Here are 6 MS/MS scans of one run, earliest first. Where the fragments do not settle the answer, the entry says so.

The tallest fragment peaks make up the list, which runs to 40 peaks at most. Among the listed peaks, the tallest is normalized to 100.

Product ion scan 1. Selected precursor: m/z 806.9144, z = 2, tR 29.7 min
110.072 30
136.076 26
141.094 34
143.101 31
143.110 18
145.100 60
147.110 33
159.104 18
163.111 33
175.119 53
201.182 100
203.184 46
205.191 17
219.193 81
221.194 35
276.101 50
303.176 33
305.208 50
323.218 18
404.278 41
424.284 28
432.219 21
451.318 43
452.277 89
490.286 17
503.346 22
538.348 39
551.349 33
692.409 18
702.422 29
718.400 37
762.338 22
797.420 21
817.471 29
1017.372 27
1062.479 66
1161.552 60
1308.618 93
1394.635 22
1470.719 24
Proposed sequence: [iTRAQ8plex]-FVGSGVSGGEEGAR - fairly high, 90%
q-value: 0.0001
Order not fixed by the main ion series: G3-V6, S7-E10, G12-A13
Labelled peaks: 175.119 -> y1 | 303.176 -> y3 | 432.219 -> y4 | 762.338 -> y8 | 1062.479 -> y12 | 1161.552 -> y13 | 452.277 -> b1 | 551.349 -> b2 | 424.284 -> a1

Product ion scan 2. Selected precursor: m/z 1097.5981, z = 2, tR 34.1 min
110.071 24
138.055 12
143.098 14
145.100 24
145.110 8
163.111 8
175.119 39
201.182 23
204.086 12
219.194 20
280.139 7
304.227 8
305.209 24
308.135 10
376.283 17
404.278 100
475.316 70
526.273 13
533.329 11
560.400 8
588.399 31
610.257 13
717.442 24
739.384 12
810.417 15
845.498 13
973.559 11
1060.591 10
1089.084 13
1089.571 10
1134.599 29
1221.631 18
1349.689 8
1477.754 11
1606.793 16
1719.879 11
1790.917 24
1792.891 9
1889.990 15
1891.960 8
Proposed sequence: [iTRAQ8plex]-VAIEQQSPNIAGGVHVDR - high, 99%
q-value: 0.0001
Order not fixed by the main ion series: P8-I10, G12-V14, H15-D17
Labelled peaks: 175.119 -> y1 | 526.273 -> y4 | 739.384 -> y7 | 810.417 -> y8 | 1134.599 -> y11 | 1221.631 -> y12 | 1349.689 -> y13 | 1477.754 -> y14 | 1606.793 -> y15 | 1719.879 -> y16 | 1790.917 -> y17 | 404.278 -> b1 | 475.316 -> b2 | 588.399 -> b3 | 717.442 -> b4 | 845.498 -> b5 | 973.559 -> b6 | 1060.591 -> b7 | 376.283 -> a1 | 560.400 -> a3 | 1089.084 -> p-NH3++ | 110.071 -> imm H | 305.209 -> intact tag

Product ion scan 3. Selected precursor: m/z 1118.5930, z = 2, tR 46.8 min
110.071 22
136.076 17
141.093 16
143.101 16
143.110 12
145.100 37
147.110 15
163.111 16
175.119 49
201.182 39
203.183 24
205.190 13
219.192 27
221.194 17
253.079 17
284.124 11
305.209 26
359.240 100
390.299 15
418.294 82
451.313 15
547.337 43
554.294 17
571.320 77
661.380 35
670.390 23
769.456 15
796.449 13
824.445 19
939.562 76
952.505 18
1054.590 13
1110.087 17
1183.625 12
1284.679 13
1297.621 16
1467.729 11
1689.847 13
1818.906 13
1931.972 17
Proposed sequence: [iTRAQ8plex]-LENYQTEDGIVVPDAIR - high, 99%
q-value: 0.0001
Order not fixed by the main ion series: G9-I10, P13-D14, A15-I16
Labelled peaks: 175.119 -> y1 | 359.240 -> y3 | 571.320 -> y5 | 670.390 -> y6 | 769.456 -> y7 | 939.562 -> y9 | 1054.590 -> y10 | 1183.625 -> y11 | 1284.679 -> y12 | 1689.847 -> y15 | 418.294 -> b1 | 547.337 -> b2 | 661.380 -> b3 | 824.445 -> b4 | 952.505 -> b5 | 1297.621 -> b8 | 1467.729 -> b10 | 554.294 -> y5-NH3 | 390.299 -> a1 | 796.449 -> a4 | 1110.087 -> p-NH3++ | 284.124 -> internal PDA | 136.076 -> imm Y

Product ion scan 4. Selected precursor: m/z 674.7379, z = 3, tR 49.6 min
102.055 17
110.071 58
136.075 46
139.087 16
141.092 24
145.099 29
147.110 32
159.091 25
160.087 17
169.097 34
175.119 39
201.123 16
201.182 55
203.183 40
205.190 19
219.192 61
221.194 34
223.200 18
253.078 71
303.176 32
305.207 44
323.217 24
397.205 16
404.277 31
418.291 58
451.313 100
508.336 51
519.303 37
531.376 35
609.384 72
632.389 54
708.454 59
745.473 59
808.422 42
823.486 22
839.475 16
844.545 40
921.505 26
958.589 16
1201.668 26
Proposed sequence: [iTRAQ8plex]-VDILVNN[Deamidated]AGIVTGK[iTRAQ8plex] - fairly high, 85%
Order not fixed by the main ion series: N7-G9
Labelled peaks: 451.313 -> y1 | 508.336 -> y2 | 609.384 -> y3 | 708.454 -> y4 | 404.277 -> b1 | 519.303 -> b2 | 632.389 -> b3 | 745.473 -> b4 | 844.545 -> b5 | 958.589 -> b6 | 1201.668 -> b9

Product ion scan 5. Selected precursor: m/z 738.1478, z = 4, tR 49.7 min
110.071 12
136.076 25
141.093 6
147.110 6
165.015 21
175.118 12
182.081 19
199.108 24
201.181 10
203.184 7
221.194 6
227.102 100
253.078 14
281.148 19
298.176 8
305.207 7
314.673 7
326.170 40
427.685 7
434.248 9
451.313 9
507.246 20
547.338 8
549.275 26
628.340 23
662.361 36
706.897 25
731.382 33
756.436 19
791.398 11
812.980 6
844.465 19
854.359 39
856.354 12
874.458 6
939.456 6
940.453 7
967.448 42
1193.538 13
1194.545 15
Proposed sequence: [iTRAQ8plex]-K[iTRAQ8plex]DLFAN[Deamidated]NVLSGGTTMYPGIADR - low, 40%; [iTRAQ8plex]-K[iTRAQ8plex]DLFANN[Deamidated]VLSGGTTMYPGIADR - low, 40%
Labelled peaks under the best match: 175.118 -> y1 | 628.340 -> y6 | 314.673 -> y6++ | 791.398 -> y7 | 706.897 -> b7++ | 756.436 -> b8++ | 812.980 -> b9++ | 136.076 -> imm Y

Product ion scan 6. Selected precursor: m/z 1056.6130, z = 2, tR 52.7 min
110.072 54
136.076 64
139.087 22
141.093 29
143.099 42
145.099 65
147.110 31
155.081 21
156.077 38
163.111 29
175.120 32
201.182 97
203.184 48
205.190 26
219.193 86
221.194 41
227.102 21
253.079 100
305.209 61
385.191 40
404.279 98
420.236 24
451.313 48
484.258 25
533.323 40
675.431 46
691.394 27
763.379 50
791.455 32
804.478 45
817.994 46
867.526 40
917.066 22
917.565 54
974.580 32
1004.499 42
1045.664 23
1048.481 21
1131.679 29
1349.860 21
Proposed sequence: [iTRAQ8plex]-VETGILK[iTRAQ8plex]PGMVVNF - high, 99%
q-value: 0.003
Order not fixed by the main ion series: T3-G4, P8-M10, N13-F14
Labelled peaks: 763.379 -> y7 | 404.279 -> b1 | 533.323 -> b2 | 691.394 -> b4 | 804.478 -> b5 | 917.565 -> b6 | 1349.860 -> b7 | 675.431 -> b7++ | 817.994 -> b10++ | 867.526 -> b11++ | 917.066 -> b12++ | 385.191 -> internal PGMV | 484.258 -> internal PGMVV

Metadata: organism=Penaeus vannamei. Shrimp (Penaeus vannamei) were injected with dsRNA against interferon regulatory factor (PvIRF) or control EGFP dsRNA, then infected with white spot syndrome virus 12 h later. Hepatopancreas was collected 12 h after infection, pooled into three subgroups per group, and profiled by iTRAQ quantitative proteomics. The sample: material: hepatopancreas; treatment: white spot syndrome virus infection; time: 12 h post infection. The sample was digested using trypsin. The instrument used was Q Exactive HF.